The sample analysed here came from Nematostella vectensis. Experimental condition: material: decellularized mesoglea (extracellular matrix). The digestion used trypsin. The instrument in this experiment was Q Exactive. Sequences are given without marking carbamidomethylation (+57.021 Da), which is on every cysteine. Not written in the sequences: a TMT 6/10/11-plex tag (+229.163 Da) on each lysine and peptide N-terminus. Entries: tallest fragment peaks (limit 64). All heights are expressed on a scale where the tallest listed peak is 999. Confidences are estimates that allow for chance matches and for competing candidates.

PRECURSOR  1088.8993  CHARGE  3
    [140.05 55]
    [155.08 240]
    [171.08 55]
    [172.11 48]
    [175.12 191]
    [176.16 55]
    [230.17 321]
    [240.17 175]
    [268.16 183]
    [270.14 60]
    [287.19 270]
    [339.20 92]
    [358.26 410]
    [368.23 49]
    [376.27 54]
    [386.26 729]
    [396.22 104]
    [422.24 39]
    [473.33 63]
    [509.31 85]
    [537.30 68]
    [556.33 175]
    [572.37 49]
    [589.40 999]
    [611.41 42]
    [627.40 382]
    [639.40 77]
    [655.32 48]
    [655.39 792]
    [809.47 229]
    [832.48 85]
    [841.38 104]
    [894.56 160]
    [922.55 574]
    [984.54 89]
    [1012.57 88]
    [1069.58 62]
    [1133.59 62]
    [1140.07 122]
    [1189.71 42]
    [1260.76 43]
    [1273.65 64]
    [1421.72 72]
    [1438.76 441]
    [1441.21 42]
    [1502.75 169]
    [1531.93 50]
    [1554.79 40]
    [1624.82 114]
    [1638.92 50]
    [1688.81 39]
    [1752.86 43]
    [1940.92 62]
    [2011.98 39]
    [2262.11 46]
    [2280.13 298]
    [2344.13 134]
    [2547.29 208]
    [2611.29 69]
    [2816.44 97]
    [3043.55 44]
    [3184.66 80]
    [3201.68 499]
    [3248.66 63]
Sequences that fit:
1. GVP[+15.9949]GVPGIPGLAGMQGEP[+15.9949]GAQGPM[+15.9949]GADGKR, 30%
2. GVP[+15.9949]GVPGIPGLAGMQGEP[+15.9949]GAQGP[+15.9949]MGADGKR, 10%
Observed mass: 3263.676 Da
Peak identities for the leading candidate: [(155.08, "internal PG"), (171.08, "internal P[+15.9949]G"), (175.12, "y1"), (230.17, "tag ion"), (268.16, "internal PGI"), (270.14, "internal VP[+15.9949]G"), (287.19, "b1"), (339.20, "internal PGLA"), (358.26, "a2"), (386.26, "b2"), (396.22, "internal PGLAG"), (422.24, "internal PGIPG"), (537.30, "internal P[+15.9949]GVPGI"), (556.33, "b4"), (572.37, "y3-NH3"), (589.40, "y3"), (627.40, "a5"), (655.39, "b5"), (809.47, "b7"), (832.48, "y6"), (894.56, "a8"), (922.55, "b8"), (1012.57, "y8-CH4SO"), (1133.59, "y9"), (1189.71, "b11"), (1260.76, "b12"), (1438.76, "y13-CH4SO"), (1502.75, "y13"), (1624.82, "y15-CH4SO"), (1688.81, "y15"), (2011.98, "y19-CH4SO")]